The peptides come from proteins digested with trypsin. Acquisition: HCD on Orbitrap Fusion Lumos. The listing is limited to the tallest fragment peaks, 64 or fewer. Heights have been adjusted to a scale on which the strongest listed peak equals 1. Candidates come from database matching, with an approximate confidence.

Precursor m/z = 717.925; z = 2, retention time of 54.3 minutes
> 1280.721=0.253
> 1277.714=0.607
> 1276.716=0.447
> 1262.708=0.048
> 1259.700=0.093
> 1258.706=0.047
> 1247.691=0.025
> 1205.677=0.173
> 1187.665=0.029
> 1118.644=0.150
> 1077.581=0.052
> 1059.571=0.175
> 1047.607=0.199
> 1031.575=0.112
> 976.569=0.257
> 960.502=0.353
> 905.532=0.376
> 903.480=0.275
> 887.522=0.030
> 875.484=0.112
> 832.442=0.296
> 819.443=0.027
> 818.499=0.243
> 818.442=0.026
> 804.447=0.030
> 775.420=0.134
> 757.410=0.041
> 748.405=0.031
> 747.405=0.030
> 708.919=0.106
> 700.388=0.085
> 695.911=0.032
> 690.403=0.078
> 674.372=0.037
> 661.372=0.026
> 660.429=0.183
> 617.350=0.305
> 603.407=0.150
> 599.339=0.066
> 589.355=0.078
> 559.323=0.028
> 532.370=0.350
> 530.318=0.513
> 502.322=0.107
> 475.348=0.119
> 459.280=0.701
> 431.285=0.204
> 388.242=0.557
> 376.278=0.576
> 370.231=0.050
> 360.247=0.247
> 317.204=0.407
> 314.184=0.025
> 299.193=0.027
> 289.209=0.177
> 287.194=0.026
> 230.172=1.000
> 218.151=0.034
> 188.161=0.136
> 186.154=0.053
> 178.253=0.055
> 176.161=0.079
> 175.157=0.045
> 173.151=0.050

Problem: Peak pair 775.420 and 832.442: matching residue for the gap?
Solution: A difference of 57.022 is observed; it matches glycine (G), residue mass 57.021.

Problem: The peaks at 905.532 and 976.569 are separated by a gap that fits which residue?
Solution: The interval measures 71.037 and matches alanine (A), residue mass 71.037.

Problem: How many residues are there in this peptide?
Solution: 12 residues long.

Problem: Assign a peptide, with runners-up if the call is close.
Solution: (tmt)-SAAASTGGAGVK(tmt)
P(correct): 99%

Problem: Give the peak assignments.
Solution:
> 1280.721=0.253 ?
> 1277.714=0.607 ?
> 1276.716=0.447 ?
> 1262.708=0.048 ?
> 1259.700=0.093 ?
> 1258.706=0.047 ?
> 1247.691=0.025 ?
> 1205.677=0.173 ?
> 1187.665=0.029 ?
> 1118.644=0.150 y11
> 1077.581=0.052 ?
> 1059.571=0.175 b11
> 1047.607=0.199 y10
> 1031.575=0.112 a11
> 976.569=0.257 y9
> 960.502=0.353 b10
> 905.532=0.376 y8
> 903.480=0.275 b9
> 887.522=0.030 y8-H2O
> 875.484=0.112 a9
> 832.442=0.296 b8
> 819.443=0.027 ?
> 818.499=0.243 y7
> 818.442=0.026 ?
> 804.447=0.030 a8
> 775.420=0.134 b7
> 757.410=0.041 b7-H2O
> 748.405=0.031 ?
> 747.405=0.030 ?
> 708.919=0.106 precursor-H2O++
> 700.388=0.085 b6-H2O
> 695.911=0.032 ?
> 690.403=0.078 ?
> 674.372=0.037 ?
> 661.372=0.026 ?
> 660.429=0.183 y5
> 617.350=0.305 b5
> 603.407=0.150 y4
> 599.339=0.066 b5-H2O
> 589.355=0.078 a5
> 559.323=0.028 ?
> 532.370=0.350 y3
> 530.318=0.513 b4
> 502.322=0.107 a4
> 475.348=0.119 y2
> 459.280=0.701 b3
> 431.285=0.204 a3
> 388.242=0.557 b2
> 376.278=0.576 y1
> 370.231=0.050 b2-H2O
> 360.247=0.247 a2
> 317.204=0.407 b1
> 314.184=0.025 ?
> 299.193=0.027 ?
> 289.209=0.177 a1
> 287.194=0.026 ?
> 230.172=1.000 cleaved tag
> 218.151=0.034 ?
> 188.161=0.136 ?
> 186.154=0.053 ?
> 178.253=0.055 ?
> 176.161=0.079 ?
> 175.157=0.045 ?
> 173.151=0.050 ?

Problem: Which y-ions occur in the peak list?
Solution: y1, y2, y3, y4, y5, y7, y8, y9, y10 and y11.

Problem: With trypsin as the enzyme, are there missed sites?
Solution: None were missed.

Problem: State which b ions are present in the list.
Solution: b1, b2, b3, b4, b5, b7, b8, b9, b10 and b11.